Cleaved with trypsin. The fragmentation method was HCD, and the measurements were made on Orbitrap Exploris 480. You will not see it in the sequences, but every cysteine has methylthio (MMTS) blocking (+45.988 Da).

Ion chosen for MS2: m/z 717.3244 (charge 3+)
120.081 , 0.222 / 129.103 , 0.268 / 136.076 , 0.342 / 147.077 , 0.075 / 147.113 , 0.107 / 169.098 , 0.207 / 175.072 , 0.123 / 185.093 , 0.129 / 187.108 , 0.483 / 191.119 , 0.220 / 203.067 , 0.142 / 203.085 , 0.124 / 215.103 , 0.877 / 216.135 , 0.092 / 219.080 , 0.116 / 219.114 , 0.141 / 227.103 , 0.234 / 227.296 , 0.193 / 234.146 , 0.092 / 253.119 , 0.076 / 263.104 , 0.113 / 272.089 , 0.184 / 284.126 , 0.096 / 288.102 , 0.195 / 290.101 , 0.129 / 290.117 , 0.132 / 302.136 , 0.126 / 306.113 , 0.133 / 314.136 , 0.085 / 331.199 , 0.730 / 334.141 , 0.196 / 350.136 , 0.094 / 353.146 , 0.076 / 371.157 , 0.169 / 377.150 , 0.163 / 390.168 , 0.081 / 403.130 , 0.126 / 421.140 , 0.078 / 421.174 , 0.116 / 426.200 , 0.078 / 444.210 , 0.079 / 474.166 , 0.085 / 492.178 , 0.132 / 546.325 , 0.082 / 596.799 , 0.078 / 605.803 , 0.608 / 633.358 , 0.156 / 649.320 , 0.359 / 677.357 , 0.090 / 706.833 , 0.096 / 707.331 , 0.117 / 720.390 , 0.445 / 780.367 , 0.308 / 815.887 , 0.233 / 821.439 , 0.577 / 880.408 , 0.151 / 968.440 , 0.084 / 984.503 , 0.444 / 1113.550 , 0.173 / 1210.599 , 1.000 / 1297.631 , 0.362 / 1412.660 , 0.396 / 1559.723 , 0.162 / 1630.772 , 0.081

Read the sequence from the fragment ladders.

Charge 3+ and m/z 717.3244 put the neutral mass of the precursor at 2148.951 Da.

y fragments, read from the C-terminus, starting with one water and one proton (19.018):
y1 147.113: +128.095 = K
y2 234.146: +87.033 = S
y3 331.199: +97.053 = P
y5 546.325: +215.126 = tentatively K + S, order unknown
y6 633.358: +87.033 = S
y7 720.390: +87.032 = S
y8 821.439: +101.049 = T
y9 984.503: +163.064 = Y
y10 1113.550: +129.047 = E
y11 1210.599: +97.049 = P
y12 1297.631: +87.032 = S
y13 1412.660: +115.029 = D
y14 1559.723: +147.063 = F
y15 1630.772: +71.049 = A
Difference between MH+ and the last y ion: 519.19 = an unread stretch

b fragments, read from the N-terminus, starting with one proton (1.007):
b2 215.103: +214.096 = tentatively D + V, order unknown
b3 302.136: +87.033 = S

The complement of y 1630.772 lies 218.06 from b 302.136: tentatively A + M(+15.99), or M + S, order unknown

Together the steps give [gap 214.096]S[gap 218.06]AFDSPEYTSS[gap 215.126]PSK, with each open stretch written as its mass.

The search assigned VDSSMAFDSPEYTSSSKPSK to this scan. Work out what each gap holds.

VD weighs 214.095, for the gap of 214.096.
SM weighs 218.073, for the gap of 218.06.
SK weighs 215.127, for the gap of 215.126.
Total: 2148.952 Da calculated, 2148.951 Da from the precursor.

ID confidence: 99%
Marked peaks:
  120.081 immonium F
  129.103 y(1)-H2O
  136.076 immonium Y
  147.077 int. SS-CO
  147.113 y(1)
  175.072 int. SS
  185.093 int. SP
  187.108 a(2)
  191.119 int. AF-CO
  203.067 int. DS
  203.085 int. MA
  215.103 b(2)
  216.135 y(2)-H2O
  219.080 int. SM
  219.114 int. AF
  227.103 int. PE
  234.146 y(2)
  263.104 int. FD
  272.089 int. DSS-H2O
  284.126 b(3)-H2O
  288.102 int. SSM-H2O
  290.101 int. DSS
  290.117 int. SMA
  302.136 b(3)
  306.113 int. SSM
  314.136 int. SPE
  331.199 y(3)
  334.141 int. AFD
  350.136 int. FDS
  371.157 b(4)-H2O
  377.150 int. SSMA
  390.168 int. PEY
  421.140 int. DSSM
  421.174 int. AFDS
  546.325 y(5)
  596.799 y(11)-H2O++
  605.803 y(11)++
  633.358 y(6)
  649.320 y(12)++
  706.833 y(13)++
  707.331 y(13)++ isotope
  720.390 y(7)
  780.367 y(14)++
  815.887 y(15)++
  821.439 y(8)
  968.440 y(18)++
  984.503 y(9)
  1113.550 y(10)
  1210.599 y(11)
  1297.631 y(12)
  1412.660 y(13)
  1559.723 y(14)
  1630.772 y(15)